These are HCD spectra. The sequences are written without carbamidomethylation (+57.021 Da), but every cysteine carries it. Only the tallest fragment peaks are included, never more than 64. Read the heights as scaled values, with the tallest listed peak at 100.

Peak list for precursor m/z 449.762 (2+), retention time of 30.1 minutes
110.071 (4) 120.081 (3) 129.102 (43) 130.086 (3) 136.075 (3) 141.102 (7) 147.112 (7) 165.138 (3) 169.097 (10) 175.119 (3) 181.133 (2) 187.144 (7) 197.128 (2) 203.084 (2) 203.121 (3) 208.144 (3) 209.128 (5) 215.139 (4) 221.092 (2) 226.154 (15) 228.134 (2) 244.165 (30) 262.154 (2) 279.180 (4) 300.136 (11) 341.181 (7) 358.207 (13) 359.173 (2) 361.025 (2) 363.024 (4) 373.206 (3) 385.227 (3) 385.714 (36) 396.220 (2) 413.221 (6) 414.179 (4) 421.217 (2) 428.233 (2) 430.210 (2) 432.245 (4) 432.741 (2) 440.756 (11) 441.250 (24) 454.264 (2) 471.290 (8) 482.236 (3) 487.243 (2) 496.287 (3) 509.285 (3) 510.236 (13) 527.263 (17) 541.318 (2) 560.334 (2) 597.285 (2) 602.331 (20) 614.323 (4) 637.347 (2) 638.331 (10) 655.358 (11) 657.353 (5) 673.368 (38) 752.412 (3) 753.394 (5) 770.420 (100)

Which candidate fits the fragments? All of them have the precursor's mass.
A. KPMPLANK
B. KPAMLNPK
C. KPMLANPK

Answer: B (KPAMLNPK).

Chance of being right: 99%
Labelled peaks: 147.112 = y1; 244.165 = y2; 358.207 = y3; 471.290 = y4; 602.331 = y5; 673.368 = y6; 770.420 = y7; 385.714 = y7 2+; 226.154 = b2; 428.233 = b4; 541.318 = b5; 655.358 = b6; 752.412 = b7; 129.102 = y1-H2O; 130.086 = y1-NH3; 341.181 = y3-NH3; 454.264 = y4-NH3; 753.394 = y7-NH3; 208.144 = b2-H2O; 209.128 = b2-NH3; 279.180 = b3-H2O; 262.154 = b5-H2O 2+; 637.347 = b6-H2O; 638.331 = b6-NH3; 440.756 = p-H2O 2+; 441.250 = p-NH3 2+; 141.102 = internal PA-CO; 169.097 = internal PA; 203.084 = internal AM; 228.134 = internal LN; 300.136 = internal PAM; 359.173 = internal MLN; 413.221 = internal PAML; 430.210 = internal AMLN; 527.263 = internal PAMLN